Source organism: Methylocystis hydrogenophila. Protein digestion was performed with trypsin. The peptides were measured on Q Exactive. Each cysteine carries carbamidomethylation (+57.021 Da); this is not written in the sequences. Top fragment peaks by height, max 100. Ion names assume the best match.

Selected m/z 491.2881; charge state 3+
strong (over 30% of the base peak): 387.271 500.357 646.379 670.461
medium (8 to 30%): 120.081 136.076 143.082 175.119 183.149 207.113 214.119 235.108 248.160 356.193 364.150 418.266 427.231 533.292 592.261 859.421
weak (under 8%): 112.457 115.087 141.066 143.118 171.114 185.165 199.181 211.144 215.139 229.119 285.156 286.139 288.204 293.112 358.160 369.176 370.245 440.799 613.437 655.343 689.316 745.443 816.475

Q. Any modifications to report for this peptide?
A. No, nothing to report.

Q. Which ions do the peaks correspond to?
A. Imm-Y at 136.076, int(IG-CO) at 143.118, int(IG) at 171.114, y1 at 175.119, int(PI-CO) at 183.149, a2 at 207.113, int(PI) at 211.144, int(LD) at 229.119, b2 at 235.108, y2 at 288.204, int(YE) at 293.112, int(ELD) at 358.160, b3 at 364.150, y3-NH3 at 370.245, y3 at 387.271, y8²⁺ at 440.799, y4 at 500.357, b5 at 592.261, y5 at 613.437, y6 at 670.461, b6 at 689.316, b8 at 859.421

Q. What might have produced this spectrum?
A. AYELDPIGLIVLR
Match confidence: 0.99
Next best: n/a

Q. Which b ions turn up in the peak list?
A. b2, b3, b5, b6 and b8.